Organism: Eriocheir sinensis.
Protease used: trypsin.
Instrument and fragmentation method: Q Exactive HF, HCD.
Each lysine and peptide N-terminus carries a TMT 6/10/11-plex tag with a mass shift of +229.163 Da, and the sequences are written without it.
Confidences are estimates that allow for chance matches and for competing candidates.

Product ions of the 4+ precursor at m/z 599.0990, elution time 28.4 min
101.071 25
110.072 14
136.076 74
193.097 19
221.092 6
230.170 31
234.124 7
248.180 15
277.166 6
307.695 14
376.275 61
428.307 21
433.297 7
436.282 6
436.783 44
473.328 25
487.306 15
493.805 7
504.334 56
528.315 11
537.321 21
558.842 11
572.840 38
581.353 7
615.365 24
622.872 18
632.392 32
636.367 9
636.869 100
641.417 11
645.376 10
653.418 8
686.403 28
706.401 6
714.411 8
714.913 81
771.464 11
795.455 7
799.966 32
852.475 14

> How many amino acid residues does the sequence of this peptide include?
Its length is 16 residues.

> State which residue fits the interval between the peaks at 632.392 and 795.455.
Spacing 163.063 -> tyrosine (Y), residue mass 163.063.

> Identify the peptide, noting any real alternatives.
AKVN(deam)NSAQVGLGYQQK
Probability: 0.90
Alternatives: AKVNN(deam)SAQVGLGYQQK (confidence 0.05)
These differ only in where the modification sits.

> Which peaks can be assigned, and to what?
376.275 (y1), 504.334 (y2), 632.392 (y3), 795.455 (y4), 852.475 (y5), 436.783 (b4 2+), 493.805 (b5 2+), 537.321 (b6 2+), 572.840 (b7 2+), 636.869 (b8 2+), 686.403 (b9 2+), 714.913 (b10 2+), 799.966 (b12 2+), 487.306 (y2-NH3), 615.365 (y3-NH3), 528.315 (b6-H2O 2+), 706.401 (b10-NH3 2+), 193.097 (int. GY-CO), 221.092 (int. GY), 101.071 (immonium Q), 136.076 (immonium Y), 230.170 (intact tag)

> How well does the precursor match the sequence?
The calculated m/z comes out at 599.0993, for an error of -0.6 ppm.

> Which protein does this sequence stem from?
Voltage-dependent anion-selective channel (D9IG67), residues 234 to 249.